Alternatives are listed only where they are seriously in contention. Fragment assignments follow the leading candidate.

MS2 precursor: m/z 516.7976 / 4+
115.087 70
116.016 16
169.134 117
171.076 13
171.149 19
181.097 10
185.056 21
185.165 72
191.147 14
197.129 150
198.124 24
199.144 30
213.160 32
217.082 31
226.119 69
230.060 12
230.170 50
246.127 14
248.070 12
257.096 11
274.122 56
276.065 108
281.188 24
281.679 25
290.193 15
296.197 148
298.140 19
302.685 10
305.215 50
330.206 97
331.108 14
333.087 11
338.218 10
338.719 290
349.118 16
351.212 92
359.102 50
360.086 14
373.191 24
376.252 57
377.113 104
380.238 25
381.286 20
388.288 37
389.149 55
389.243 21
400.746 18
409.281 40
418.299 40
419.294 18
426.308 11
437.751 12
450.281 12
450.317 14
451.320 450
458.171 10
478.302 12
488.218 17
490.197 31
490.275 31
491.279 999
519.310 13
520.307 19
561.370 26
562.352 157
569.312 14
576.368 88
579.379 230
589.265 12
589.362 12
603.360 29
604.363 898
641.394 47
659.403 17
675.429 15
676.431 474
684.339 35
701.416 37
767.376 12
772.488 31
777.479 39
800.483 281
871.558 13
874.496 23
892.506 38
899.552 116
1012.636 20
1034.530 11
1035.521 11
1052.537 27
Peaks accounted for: 451.320 y1 +K(+304.21) | 579.379 y2 +Q | 290.193 y2++ | 676.431 y3 +P | 338.719 y3++ | 777.479 y4 +T | 389.243 y4++ | 892.506 y5 +D | 1052.537 y6 +C(+57.02) | 376.252 b1 +(+304.21)-A | 491.279 b2 +D | 604.363 b3 +I | 701.416 b4 +P | 800.483 b5 +V | 899.552 b6 +V | 1012.636 b7 +I | 561.370 y2-H2O | 562.352 y2-NH3 | 281.679 y2-NH3++ | 659.403 y3-NH3 | 330.206 y3-NH3++ | 380.238 y4-H2O++ | 874.496 y5-H2O | 437.751 y5-H2O++ | 1034.530 y6-H2O | 576.368 a3 | 772.488 a5 | 871.558 a6 | 169.134 int PV-CO | 171.149 int VV-CO | 185.165 int VI-CO | 197.129 int PV | 198.124 int PQ-CO | 199.144 int VV | 213.160 int VI | 217.082 int DT | 226.119 int PQ | 246.127 int IC(+57.02)-CO | 248.070 int C(+57.02)D-CO | 274.122 int IC(+57.02) | 276.065 int C(+57.02)D | 296.197 int PVV | 359.102 int C(+57.02)DT-H2O | 373.191 int VIC(+57.02) | 377.113 int C(+57.02)DT | 389.149 int IC(+57.02)D | 409.281 int IPVV | 488.218 int VIC(+57.02)D | 490.197 int IC(+57.02)DT | 569.312 int PVVIC(+57.02) | 684.339 int PVVIC(+57.02)D | 305.215 tag ion
Candidates, best first:
  (+304.21)-ADIPVVIC(+57.02)DTPQK(+304.21) (firm, 99%)
Molecular formula: C79[13C]14H156N18[15N]4O27S | Mass error: +1.5 ppm | Observed mass: 2063.161 Da | Order not shown by the fragments: none

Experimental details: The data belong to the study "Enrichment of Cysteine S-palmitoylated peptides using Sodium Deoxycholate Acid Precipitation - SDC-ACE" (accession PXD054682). Species listed for the study: Acyrthosiphon pisum and Mus musculus. The sample: material: tissue membrane protein fraction (pooled TMT mix of six tissues); tmt channels: kidney, heart, brain, liver, brown adipose tissue, white adipose tissue (2 replicates each), tissue mixture; extract: SDC-ACE enriched de-palmitoylated peptides; method: TMTpro labelling, high pH RP fractionation, Orbitrap Exploris 480, HCD; fraction: high pH fraction 05. The proteins had been digested by trypsin. Peptide fragmentation: HCD.